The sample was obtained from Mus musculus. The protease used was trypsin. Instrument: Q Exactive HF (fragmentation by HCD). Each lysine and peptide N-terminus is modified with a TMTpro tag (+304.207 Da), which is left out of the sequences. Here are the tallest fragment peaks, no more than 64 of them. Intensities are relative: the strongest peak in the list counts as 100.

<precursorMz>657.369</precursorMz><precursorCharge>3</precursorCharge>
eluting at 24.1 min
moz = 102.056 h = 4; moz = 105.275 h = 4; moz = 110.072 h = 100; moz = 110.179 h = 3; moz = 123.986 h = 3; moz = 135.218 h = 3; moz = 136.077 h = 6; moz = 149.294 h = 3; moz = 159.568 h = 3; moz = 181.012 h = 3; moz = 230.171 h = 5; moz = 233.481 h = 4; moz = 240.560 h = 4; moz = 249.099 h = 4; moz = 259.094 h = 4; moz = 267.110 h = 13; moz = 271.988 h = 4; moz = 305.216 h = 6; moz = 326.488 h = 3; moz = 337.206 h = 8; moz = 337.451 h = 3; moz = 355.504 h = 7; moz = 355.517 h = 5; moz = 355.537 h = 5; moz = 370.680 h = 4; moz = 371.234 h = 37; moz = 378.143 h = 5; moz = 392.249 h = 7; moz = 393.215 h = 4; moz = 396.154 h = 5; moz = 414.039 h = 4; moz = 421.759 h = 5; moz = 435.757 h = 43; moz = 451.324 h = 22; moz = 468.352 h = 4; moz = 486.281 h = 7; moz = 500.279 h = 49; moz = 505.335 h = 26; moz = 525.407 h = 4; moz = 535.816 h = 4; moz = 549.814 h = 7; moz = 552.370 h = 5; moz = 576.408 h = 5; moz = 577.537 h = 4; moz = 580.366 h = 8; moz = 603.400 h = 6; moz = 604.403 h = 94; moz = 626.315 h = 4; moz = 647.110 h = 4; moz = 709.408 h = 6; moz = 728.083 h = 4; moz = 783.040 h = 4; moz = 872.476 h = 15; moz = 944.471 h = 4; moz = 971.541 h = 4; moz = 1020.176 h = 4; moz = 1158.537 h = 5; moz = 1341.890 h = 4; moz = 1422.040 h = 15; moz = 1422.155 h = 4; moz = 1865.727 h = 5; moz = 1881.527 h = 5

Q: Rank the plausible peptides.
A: SIVHEEVYEEK
How sure: 0.99

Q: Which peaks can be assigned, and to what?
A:
ion	m/z
y1	451.324
y2	580.366
y3	709.408
y4	872.476
y5	971.541
y5++	486.281
b1	392.249
b2	505.335
b3	604.403
b4++	371.234
b5++	435.757
b6++	500.279
b7++	549.814
a3	576.408
HE-H2O internal	249.099
EE internal	259.094
HE internal	267.110
HEE-H2O internal	378.143
HEE internal	396.154
immonium E	102.056
immonium H	110.072
immonium Y	136.077
intact tag	305.216

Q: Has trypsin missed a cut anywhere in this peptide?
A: Missed sites: 0.